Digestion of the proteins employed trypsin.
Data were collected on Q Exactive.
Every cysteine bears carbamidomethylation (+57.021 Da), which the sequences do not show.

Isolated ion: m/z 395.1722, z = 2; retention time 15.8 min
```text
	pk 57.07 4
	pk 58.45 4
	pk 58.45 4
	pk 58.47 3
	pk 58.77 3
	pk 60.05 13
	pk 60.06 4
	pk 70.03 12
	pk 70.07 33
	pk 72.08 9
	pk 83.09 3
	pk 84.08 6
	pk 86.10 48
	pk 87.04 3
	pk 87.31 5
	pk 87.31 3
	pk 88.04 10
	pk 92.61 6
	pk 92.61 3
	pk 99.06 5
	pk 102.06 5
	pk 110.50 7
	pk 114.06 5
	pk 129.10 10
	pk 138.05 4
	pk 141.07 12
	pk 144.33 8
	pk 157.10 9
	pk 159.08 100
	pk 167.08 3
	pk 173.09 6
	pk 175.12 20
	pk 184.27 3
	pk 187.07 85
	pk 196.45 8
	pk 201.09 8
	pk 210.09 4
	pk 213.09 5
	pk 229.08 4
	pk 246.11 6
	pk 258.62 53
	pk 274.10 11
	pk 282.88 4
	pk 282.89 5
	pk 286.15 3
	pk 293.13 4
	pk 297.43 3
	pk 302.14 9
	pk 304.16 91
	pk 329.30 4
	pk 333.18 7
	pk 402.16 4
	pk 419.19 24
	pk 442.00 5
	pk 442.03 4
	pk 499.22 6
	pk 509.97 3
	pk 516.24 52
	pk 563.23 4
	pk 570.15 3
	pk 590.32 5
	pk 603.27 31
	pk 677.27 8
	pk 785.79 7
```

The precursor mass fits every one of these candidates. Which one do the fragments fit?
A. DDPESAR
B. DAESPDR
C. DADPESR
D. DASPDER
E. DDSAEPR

Answer: D

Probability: 98%
Interpreted peaks: 175.12 (y1+); 304.16 (y2+); 419.19 (y3+); 516.24 (y4+); 258.62 (y4++); 603.27 (y5+); 302.14 (y5++); 187.07 (b2+); 274.10 (b3+); 286.15 (y2-H2O+); 402.16 (y3-NH3+); 499.22 (y4-NH3+); 293.13 (y5-H2O++); 88.04 (a1+); 159.08 (a2+); 246.11 (a3+); 213.09 (int. PD); 60.05 (immonium S); 70.07 (immonium P); 102.06 (immonium E)